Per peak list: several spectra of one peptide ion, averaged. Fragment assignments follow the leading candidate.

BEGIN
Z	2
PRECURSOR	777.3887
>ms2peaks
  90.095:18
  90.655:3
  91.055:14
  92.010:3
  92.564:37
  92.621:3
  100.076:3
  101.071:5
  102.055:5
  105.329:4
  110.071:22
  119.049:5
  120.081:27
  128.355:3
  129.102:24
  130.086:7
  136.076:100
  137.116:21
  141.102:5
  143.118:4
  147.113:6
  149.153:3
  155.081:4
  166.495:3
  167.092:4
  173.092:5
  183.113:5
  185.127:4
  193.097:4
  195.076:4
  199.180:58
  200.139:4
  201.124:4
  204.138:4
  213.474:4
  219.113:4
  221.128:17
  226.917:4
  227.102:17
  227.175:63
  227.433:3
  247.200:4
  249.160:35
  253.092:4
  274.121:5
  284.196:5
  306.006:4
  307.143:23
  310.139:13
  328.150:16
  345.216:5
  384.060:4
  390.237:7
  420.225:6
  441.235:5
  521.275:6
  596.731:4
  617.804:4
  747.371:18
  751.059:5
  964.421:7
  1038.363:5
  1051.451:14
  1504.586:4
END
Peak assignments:
m/z 147.11: y1+
m/z 307.14: y2+
m/z 420.23: y3+
m/z 521.28: y4+
m/z 747.37: y6+
m/z 964.42: y8+
m/z 1051.45: y9+
m/z 227.18: b2+
m/z 390.24: b3+
m/z 129.10: y1-H2O+
m/z 130.09: y1-NH3+
m/z 199.18: a2+
m/z 183.11: int. IS-H2O
m/z 201.12: int. IS
m/z 227.10: int. PE
m/z 274.12: int. LC(+57.02)
m/z 310.14: int. PET-H2O
m/z 328.15: int. PET
m/z 441.24: int. PETL
m/z 102.06: Imm-E
m/z 136.08: Imm-Y
Candidates:
#1 ILYISCNPETLC(+57.02)K, near certain, 99%
Mods: carbamidomethylation on C12 | Bond coverage: 9 of 12 | Protein: tRNA/tmRNA (uracil-C(5))-methyltransferase (trmA, P23003) | Organism: Escherichia coli

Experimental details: The biological material was derived from Escherichia coli. MS2 fragmentation method: HCD.